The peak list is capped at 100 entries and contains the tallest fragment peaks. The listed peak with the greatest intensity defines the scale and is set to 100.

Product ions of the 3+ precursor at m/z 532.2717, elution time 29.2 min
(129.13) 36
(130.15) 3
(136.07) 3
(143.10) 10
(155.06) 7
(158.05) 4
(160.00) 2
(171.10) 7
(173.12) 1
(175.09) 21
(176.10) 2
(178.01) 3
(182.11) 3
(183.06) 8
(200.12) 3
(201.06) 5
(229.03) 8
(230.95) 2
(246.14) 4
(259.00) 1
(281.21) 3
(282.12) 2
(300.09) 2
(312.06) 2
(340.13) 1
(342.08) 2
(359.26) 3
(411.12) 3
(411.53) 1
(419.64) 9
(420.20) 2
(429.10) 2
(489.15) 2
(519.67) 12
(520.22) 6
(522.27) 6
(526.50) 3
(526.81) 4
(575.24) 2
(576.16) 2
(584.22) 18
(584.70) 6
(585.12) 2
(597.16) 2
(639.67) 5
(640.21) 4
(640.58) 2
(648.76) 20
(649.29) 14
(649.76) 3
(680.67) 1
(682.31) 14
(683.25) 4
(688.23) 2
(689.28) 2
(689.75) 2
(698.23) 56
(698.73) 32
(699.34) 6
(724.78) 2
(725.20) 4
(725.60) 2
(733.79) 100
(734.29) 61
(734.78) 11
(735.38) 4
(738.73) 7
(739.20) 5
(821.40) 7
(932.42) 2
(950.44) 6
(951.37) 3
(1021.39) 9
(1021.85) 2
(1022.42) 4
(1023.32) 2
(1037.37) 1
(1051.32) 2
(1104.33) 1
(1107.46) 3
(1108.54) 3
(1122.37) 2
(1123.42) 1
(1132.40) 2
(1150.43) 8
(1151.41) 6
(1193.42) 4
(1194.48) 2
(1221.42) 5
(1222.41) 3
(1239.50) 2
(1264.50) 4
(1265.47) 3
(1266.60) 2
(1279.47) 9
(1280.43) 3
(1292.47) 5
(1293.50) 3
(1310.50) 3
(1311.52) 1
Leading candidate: KAVEEAERC[Carbamidomethyl]YLAR
Assignment confidence: 0.99
PTMs: carbamidomethylation on C9 | Monoisotopic mass: 1593.7933 Da | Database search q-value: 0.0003 | Measured neutral mass: 1593.793 Da | Order taken from the database: A6-E7
Marked peaks: Y immonium 136.07 | y1-NH3 158.05 | y1 175.09 | b2-H2O 182.11 | b2 200.12 | y2-NH3 229.03 | y2 246.14 | b3-H2O 281.21 | y3 359.26 | y6++ 419.64 | y8++ 519.67 | y4 522.27 | y9++ 584.22 | y10++ 648.76 | y5 682.31 | y5 M+1 683.25 | y11++ 698.23 | y12++ 733.79 | y8-NH3 1021.39 | y10-NH3 1279.47 | y10-NH3 M+1 1280.43

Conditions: The protease used was trypsin. Fragmentation = HCD. Expect fragment mass errors of up to 0.5 m/z.